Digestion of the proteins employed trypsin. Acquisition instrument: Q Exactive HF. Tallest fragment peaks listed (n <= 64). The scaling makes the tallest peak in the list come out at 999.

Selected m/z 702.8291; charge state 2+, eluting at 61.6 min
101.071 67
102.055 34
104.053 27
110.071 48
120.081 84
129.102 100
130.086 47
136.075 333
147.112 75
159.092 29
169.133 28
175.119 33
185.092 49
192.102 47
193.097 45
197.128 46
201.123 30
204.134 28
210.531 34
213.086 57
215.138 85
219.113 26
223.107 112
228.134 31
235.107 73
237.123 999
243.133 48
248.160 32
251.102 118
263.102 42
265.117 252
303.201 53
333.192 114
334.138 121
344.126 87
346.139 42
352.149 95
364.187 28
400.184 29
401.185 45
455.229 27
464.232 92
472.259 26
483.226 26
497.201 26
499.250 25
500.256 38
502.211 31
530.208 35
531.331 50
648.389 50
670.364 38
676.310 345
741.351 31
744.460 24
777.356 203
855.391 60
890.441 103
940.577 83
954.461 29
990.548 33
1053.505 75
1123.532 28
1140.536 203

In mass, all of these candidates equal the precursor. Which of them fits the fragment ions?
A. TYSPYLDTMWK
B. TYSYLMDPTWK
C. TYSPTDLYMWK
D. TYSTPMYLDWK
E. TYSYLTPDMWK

E fits best. Matched b and y ions stand at 7 for A, 8 for B, 8 for C, 7 for D and 10 for E.

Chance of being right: 99%
Peaks accounted for:
* 104.053 = Imm-M
* 129.102 = y1-H2O
* 130.086 = y1-NH3
* 136.075 = Imm-Y
* 147.112 = y1
* 159.092 = Imm-W
* 185.092 = int. PD-CO
* 197.128 = int. LT-H2O
* 213.086 = int. PD
* 215.138 = int. LT
* 223.107 = int. YS-CO
* 237.123 = a2
* 251.102 = int. YS
* 265.117 = b2
* 333.192 = y2
* 334.138 = b3-H2O
* 344.126 = int. PDM
* 352.149 = b3
* 364.187 = int. SYL
* 464.232 = y3
* 497.201 = b4-H2O
* 530.208 = int. PDMW
* 676.310 = y5
* 777.356 = y6
* 890.441 = y7
* 1053.505 = y8
* 1140.536 = y9